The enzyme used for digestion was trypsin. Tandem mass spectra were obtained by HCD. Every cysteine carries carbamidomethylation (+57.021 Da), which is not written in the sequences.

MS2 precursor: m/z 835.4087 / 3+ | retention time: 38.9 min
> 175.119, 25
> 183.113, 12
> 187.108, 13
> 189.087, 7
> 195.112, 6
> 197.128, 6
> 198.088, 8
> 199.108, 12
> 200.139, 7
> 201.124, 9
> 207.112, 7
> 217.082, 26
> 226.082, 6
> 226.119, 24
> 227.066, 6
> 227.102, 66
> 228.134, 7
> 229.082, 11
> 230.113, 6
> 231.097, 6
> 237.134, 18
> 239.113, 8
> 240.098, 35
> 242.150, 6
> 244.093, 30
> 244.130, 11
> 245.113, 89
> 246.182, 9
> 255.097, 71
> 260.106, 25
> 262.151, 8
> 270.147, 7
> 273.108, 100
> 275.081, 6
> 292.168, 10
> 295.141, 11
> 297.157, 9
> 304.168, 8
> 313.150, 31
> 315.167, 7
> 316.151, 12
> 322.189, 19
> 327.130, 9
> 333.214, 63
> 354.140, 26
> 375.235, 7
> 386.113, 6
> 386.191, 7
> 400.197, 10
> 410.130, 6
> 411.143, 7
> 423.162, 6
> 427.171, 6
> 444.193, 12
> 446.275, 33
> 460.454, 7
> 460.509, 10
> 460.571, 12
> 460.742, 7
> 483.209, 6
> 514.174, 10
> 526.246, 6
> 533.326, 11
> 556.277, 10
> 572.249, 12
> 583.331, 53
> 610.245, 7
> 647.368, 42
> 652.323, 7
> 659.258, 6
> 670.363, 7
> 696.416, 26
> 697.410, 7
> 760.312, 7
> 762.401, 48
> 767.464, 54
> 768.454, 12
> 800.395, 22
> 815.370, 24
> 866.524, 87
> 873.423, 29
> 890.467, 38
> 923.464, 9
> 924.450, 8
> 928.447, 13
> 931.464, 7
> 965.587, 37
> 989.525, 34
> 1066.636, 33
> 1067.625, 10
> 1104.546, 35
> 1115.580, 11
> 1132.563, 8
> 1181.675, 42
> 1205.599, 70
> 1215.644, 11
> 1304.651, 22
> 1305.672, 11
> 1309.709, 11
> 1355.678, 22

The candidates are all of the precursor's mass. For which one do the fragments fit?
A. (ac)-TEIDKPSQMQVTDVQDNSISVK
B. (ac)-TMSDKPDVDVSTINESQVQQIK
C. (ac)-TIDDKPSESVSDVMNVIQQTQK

(ac)-TEIDKPSQMQVTDVQDNSISVK, choice A. The counts of b and y ions that match are 12 for A, 1 for B and 1 for C.

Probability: 99%
Identified fragments:
b2 273.108
a2 245.113
b2-H2O 255.097
y11 1205.599
y3 333.214
y7 762.401
y6 647.368
y8 890.467
y10 1104.546
y9 989.525
int(PSQ) 313.150
y8-NH3 873.423
y12 1304.651
int(PSQM) 444.193
int(VTD) 316.151
int(PSQMQ) 572.249
y5 533.326
int(PSQ-H2O) 295.141
int(NSI-H2O) 297.157
b8-H2O 923.464
y2 246.182
b3 386.191
int(NSI) 315.167
b4-H2O 483.209